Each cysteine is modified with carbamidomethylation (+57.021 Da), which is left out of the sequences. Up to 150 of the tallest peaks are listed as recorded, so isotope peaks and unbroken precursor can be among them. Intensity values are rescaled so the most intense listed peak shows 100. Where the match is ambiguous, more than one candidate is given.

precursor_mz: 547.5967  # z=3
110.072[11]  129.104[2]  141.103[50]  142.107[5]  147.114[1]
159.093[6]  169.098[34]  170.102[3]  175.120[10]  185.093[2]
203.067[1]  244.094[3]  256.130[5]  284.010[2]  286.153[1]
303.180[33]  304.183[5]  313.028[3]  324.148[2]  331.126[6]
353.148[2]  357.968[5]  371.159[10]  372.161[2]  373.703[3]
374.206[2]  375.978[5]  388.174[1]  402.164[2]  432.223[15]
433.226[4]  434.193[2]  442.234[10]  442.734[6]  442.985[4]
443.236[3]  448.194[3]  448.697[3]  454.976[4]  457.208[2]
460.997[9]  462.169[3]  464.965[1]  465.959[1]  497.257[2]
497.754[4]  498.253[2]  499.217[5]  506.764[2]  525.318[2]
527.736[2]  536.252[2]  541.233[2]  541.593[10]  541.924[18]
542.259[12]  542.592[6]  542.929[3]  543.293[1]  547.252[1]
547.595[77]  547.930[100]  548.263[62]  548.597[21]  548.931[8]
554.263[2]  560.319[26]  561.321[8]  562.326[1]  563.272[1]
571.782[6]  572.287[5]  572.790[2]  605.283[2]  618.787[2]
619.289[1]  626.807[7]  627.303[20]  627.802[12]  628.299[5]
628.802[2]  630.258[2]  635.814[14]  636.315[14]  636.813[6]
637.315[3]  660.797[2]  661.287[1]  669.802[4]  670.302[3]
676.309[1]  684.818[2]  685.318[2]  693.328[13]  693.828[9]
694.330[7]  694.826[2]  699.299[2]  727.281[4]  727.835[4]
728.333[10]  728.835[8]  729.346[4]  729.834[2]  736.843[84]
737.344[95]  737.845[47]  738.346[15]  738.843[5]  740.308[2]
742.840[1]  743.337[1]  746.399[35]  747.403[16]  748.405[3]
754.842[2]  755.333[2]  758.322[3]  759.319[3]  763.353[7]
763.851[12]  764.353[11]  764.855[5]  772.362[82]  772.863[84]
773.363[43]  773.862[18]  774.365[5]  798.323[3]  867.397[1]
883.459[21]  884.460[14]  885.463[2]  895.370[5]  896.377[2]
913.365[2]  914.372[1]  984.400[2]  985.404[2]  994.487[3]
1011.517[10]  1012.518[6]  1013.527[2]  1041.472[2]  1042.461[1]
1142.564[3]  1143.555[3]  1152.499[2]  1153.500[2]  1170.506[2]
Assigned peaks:
175.120 → y1
303.180 → y2
432.223 → y3
560.319 → y4
746.399 → y5
373.703 → y5²⁺
883.459 → y6
442.234 → y6²⁺
1011.517 → y7
1142.564 → y8
571.782 → y8²⁺
635.814 → y9²⁺
693.328 → y10²⁺
736.843 → y11²⁺
772.362 → y12²⁺
169.098 → b2
256.130 → b3
371.159 → b4
499.217 → b5
630.258 → b6
758.322 → b7
895.370 → b8
448.194 → b8²⁺
541.233 → b9²⁺
605.283 → b10²⁺
669.802 → b11²⁺
286.153 → y2-NH3
543.293 → y4-NH3
994.487 → y7-NH3
497.257 → y7-H2O²⁺
497.754 → y7-NH3²⁺
563.272 → y8-NH3²⁺
626.807 → y9-H2O²⁺
627.303 → y9-NH3²⁺
684.818 → y10-NH3²⁺
727.835 → y11-H2O²⁺
728.333 → y11-NH3²⁺
763.353 → y12-H2O²⁺
763.851 → y12-NH3²⁺
353.148 → b4-H2O
740.308 → b7-H2O
660.797 → b11-H2O²⁺
661.287 → b11-NH3²⁺
141.103 → a2
541.593 → prec-H2O³⁺
541.924 → prec-NH3³⁺
547.595 → prec³⁺
203.067 → SD internal
244.094 → DQ internal
324.148 → HW internal
331.126 → SDQ internal
402.164 → ASDQ internal
462.169 → SDQM internal
572.287 → WKEQ internal
110.072 → H immonium
159.093 → W immonium
142.107 → a2 isotope
170.102 → b2 isotope
304.183 → y2 isotope
372.161 → b4 isotope
374.206 → y5²⁺ isotope
433.226 → y3 isotope
442.734 → y6²⁺ isotope
443.236 → y6²⁺ 2nd isotope
448.697 → b8²⁺ isotope
498.253 → y7-NH3²⁺ isotope
542.259 → prec-NH3³⁺ isotope
542.592 → prec-NH3³⁺ 2nd isotope
542.929 → prec-NH3³⁺ 3rd isotope
547.930 → prec³⁺ isotope
548.263 → prec³⁺ 2nd isotope
548.597 → prec³⁺ 3rd isotope
561.321 → y4 isotope
562.326 → y4 2nd isotope
627.802 → y9-NH3²⁺ isotope
628.299 → y9-NH3²⁺ 2nd isotope
628.802 → y9-NH3²⁺ 3rd isotope
636.315 → y9²⁺ isotope
636.813 → y9²⁺ 2nd isotope
637.315 → y9²⁺ 3rd isotope
670.302 → b11²⁺ isotope
685.318 → y10-NH3²⁺ isotope
693.828 → y10²⁺ isotope
694.330 → y10²⁺ 2nd isotope
694.826 → y10²⁺ 3rd isotope
728.835 → y11-NH3²⁺ isotope
737.344 → y11²⁺ isotope
737.845 → y11²⁺ 2nd isotope
738.346 → y11²⁺ 3rd isotope
747.403 → y5 isotope
748.405 → y5 2nd isotope
759.319 → b7 isotope
764.353 → y12-NH3²⁺ isotope
764.855 → y12-NH3²⁺ 2nd isotope
772.863 → y12²⁺ isotope
773.363 → y12²⁺ 2nd isotope
773.862 → y12²⁺ 3rd isotope
884.460 → y6 isotope
885.463 → y6 2nd isotope
896.377 → b8 isotope
1012.518 → y7 isotope
1013.527 → y7 2nd isotope
Leading candidate: PASDQMQHWKEQR, 99%
Monoisotopic mass: 1639.7525 Da | Mass error: +9.6 ppm | Matched intensity: 92% | Protein's organism: Homo sapiens | Stretches of unproven order: none

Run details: Sample origin: Homo sapiens. How were the ions fragmented? By HCD.